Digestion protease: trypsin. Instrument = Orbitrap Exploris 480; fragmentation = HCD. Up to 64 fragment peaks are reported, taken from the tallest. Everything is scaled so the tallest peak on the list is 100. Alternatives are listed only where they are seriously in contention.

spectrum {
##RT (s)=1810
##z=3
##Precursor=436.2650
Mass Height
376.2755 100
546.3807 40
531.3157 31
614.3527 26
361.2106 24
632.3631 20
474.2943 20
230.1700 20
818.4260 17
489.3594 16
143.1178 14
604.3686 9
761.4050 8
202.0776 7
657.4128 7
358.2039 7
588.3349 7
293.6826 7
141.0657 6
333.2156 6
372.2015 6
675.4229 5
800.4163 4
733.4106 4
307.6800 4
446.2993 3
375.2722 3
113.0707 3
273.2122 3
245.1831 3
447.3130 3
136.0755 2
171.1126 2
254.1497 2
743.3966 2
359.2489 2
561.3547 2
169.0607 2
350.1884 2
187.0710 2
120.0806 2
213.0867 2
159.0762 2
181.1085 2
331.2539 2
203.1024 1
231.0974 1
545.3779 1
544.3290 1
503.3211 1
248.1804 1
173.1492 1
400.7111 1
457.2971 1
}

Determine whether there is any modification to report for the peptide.
The answer is yes: a TMT 6/10/11-plex tag on the N-terminus and a TMT 6/10/11-plex tag on K8.

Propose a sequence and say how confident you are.
[TMT6plex]-MLGTEGLK[TMT6plex]
Certainty: confident, 99%
Next best: -

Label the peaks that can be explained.
376.28 y1, 489.36 y2, 245.18 y2^2, 546.38 y3, 675.42 y4, 361.21 b1, 474.29 b2, 531.32 b3, 632.36 b4, 761.41 b5, 818.43 b6, 359.25 y1-NH3, 657.41 y4-H2O, 614.35 b4-H2O, 743.40 b5-H2O, 800.42 b6-H2O, 333.22 a1, 446.30 a2, 503.32 a3, 604.37 a4, 733.41 a5, 141.07 int. GT-H2O, 143.12 int. LG-CO, 159.08 int. GT, 169.06 int. EG-H2O, 171.11 int. LG, 187.07 int. EG, 203.10 int. TE-CO, 213.09 int. TE-H2O, 231.10 int. TE, 230.17 cleaved tag

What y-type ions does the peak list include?
y1, y2, y3 and y4.

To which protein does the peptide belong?
glycine dehydrogenase (aminomethyl-transferring) (AOB46_01075, A0A0N0ZZP7, Chryseobacterium indologenes), residues 765 to 772 (shared; other genes: 1).

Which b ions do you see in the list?
b1, b2, b3, b4, b5 and b6.